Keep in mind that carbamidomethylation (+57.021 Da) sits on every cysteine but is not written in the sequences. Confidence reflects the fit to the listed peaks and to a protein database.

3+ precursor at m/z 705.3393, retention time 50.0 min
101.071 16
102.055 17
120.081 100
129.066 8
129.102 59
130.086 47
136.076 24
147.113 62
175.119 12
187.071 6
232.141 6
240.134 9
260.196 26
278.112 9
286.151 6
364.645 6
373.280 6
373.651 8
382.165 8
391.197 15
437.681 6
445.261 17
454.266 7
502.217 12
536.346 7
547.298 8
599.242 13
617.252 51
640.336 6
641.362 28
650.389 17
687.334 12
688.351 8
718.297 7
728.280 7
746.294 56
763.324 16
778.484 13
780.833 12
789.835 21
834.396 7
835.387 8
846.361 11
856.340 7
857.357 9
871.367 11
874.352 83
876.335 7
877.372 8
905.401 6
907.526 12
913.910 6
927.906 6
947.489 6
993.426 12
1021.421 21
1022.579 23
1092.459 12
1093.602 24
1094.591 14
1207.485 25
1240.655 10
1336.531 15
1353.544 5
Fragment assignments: 101.071 = immonium Q, 102.055 = a1, 120.081 = immonium F, 129.102 = y1-H2O, 130.086 = y1-NH3, 136.076 = immonium Y, 147.113 = y1, 187.071 = int AD, 260.196 = y2, 278.112 = int NY, 286.151 = b2, 364.645 = b6-H2O++, 373.280 = y3, 373.651 = b6++, 391.197 = int NYL, 437.681 = b7++, 445.261 = y7-H2O++, 454.266 = y7++, 536.346 = y4, 547.298 = y9++, 599.242 = b5-H2O, 617.252 = b5, 650.389 = y5, 718.297 = a6, 728.280 = b6-H2O, 746.294 = b6, 778.484 = y6, 780.833 = b13-H2O++, 789.835 = b13++, 846.361 = a7, 856.340 = b7-H2O, 871.367 = b14++, 874.352 = b7, 907.526 = y7, 927.906 = b15++, 993.426 = a8, 1021.421 = b8, 1092.459 = b9, 1207.485 = b10, 1240.655 = y10, 1336.531 = b11
First choice: ERTDDEQFADEKNYLIK
ID confidence: 99%
Chemical formula: C91H140N24O34
Error: -0.1 ppm
Matched intensity: 78%
Source protein: Calcium-binding protein 39-like (CAB39L, Q9H9S4)
Residues: 311-327
Species: Homo sapiens
Residues whose order the peaks leave open: E1-R2, T3-D5

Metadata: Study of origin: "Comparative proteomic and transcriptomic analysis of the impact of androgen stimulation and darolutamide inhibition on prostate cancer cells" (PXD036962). Species of origin: Homo sapiens. For digestion, trypsin was used. The peptide ions were fragmented by HCD; the mass spectrometer was Q Exactive Plus.